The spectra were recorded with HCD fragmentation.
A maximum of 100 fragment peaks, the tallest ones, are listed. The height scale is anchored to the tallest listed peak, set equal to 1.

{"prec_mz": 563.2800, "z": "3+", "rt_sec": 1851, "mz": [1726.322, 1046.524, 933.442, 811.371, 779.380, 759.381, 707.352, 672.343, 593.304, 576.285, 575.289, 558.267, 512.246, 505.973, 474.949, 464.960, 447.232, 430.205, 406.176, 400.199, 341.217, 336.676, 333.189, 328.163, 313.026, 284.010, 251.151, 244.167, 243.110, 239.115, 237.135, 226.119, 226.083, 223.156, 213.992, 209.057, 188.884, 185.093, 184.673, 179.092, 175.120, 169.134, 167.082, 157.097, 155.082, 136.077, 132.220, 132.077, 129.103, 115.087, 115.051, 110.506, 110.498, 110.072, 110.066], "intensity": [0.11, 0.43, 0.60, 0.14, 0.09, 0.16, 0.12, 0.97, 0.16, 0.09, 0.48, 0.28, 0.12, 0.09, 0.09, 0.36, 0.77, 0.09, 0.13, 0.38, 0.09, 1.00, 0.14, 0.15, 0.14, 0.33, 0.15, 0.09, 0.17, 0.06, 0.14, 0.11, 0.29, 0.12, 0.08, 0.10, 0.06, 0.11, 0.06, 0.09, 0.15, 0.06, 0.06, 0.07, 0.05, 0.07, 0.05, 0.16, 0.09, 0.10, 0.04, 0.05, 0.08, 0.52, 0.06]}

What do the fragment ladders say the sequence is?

The neutral mass calculated from the precursor m/z 563.2800 and charge 3+ is 1686.818 Da.

y series from the C-terminal end, starting value H2O + H+ (19.018):
y1 175.120: +156.102 = R
y3 333.189: +158.069 = a gap that could be A + S, or G + T
y4 447.232: +114.043 = N
y5 575.289: +128.057 = Q
y6 672.343: +97.054 = P
y7 759.381: +87.038 = S
y9 933.442: +174.061 = a mass that would fit S + S
y10 1046.524: +113.082 = L/I
What is left from the last y ion to MH+: 641.30 = a gap (residues unknown)

b series (read from the N-terminus; start 1.007, a proton):
b2 243.110: +242.103 = a gap that could be N + Q
b3 406.176: +163.066 = Y

Joining the ladders at b 406.176 and y 1046.524: 236.13 = a gap that could be H + V

What the steps support is [gap 242.103]Y[gap 236.13]L[gap 174.061]SPQN[gap 158.069]R; they leave the rest open. Leu and Ile weigh the same, so both are written L.

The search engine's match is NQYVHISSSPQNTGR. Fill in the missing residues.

NQ accounts for the 242.103 gap (calc. 242.102).
VH accounts for the 236.13 gap (calc. 236.127).
SS accounts for the 174.061 gap (calc. 174.064).
TG accounts for the 158.069 gap (calc. 158.069).
Calculated mass 1686.807 Da; observed 1686.818 Da.

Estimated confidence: very high, 99%
Fragment ions: 110.072 immonium H | 136.077 immonium Y | 157.097 internal-SP-28 | 167.082 internal-SP-18 | 175.120 y(1) | 185.093 internal-SP | 223.156 internal-HI-28 | 226.083 b(2)-17 | 226.119 internal-PQ | 237.135 internal-VH | 243.110 b(2) | 251.151 internal-HI | 328.163 y(6)-17^2+ | 333.189 y(3) | 336.676 y(6)^2+ | 400.199 internal-YVH | 406.176 b(3) | 430.205 y(4)-17 | 447.232 y(4) | 558.267 y(5)-17 | 575.289 y(5) | 672.343 y(6) | 759.381 y(7) | 933.442 y(9) | 1046.524 y(10)